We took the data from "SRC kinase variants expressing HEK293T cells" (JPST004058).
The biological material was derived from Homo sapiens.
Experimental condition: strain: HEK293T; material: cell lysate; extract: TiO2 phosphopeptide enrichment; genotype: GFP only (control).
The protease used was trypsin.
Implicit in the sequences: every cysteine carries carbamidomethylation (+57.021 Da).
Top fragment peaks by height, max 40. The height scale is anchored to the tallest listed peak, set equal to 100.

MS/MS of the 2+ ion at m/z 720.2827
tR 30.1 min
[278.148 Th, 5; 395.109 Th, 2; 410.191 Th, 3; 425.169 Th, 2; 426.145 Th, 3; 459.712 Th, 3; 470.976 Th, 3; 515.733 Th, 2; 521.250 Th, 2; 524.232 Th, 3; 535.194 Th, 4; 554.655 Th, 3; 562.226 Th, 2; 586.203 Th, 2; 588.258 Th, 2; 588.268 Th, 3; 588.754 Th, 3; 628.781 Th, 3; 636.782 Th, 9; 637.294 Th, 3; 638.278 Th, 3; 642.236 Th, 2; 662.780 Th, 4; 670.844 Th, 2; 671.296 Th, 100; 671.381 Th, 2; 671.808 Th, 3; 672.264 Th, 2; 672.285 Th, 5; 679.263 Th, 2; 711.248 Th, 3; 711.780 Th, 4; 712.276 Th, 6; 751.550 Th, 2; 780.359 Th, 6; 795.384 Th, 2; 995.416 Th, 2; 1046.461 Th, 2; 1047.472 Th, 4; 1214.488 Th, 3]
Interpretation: S[Phospho]PEEHLEEMMK [firm, 99%]
PTMs: phosphorylation on S1 | Formula: C56H91N14O24PS2 | Bond coverage: 5 of 10 | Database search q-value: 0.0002 | Species: Homo sapiens | Order taken from the database: E4-H5, L6-M9, M10-K11
Explained peaks:
[278.148 Th, 5 y2; 395.109 Th, 2 unknown; 410.191 Th, 3 unknown; 425.169 Th, 2 b4-H3PO4; 426.145 Th, 3 unknown; 459.712 Th, 3 unknown; 470.976 Th, 3 unknown; 515.733 Th, 2 unknown; 521.250 Th, 2 unknown; 524.232 Th, 3 unknown; 535.194 Th, 4 unknown; 554.655 Th, 3 unknown; 562.226 Th, 2 b5-H3PO4; 586.203 Th, 2 unknown; 588.258 Th, 2 y9 2+; 588.268 Th, 3 unknown; 588.754 Th, 3 unknown; 628.781 Th, 3 unknown; 636.782 Th, 9 y10 2+; 637.294 Th, 3 unknown; 638.278 Th, 3 unknown; 642.236 Th, 2 unknown; 662.780 Th, 4 unknown; 670.844 Th, 2 unknown; 671.296 Th, 100 p-H3PO4 2+; 671.381 Th, 2 unknown; 671.808 Th, 3 unknown; 672.264 Th, 2 unknown; 672.285 Th, 5 unknown; 679.263 Th, 2 unknown; 711.248 Th, 3 unknown; 711.780 Th, 4 unknown; 712.276 Th, 6 unknown; 751.550 Th, 2 unknown; 780.359 Th, 6 y6; 795.384 Th, 2 unknown; 995.416 Th, 2 unknown; 1046.461 Th, 2 y8; 1047.472 Th, 4 unknown; 1214.488 Th, 3 unknown]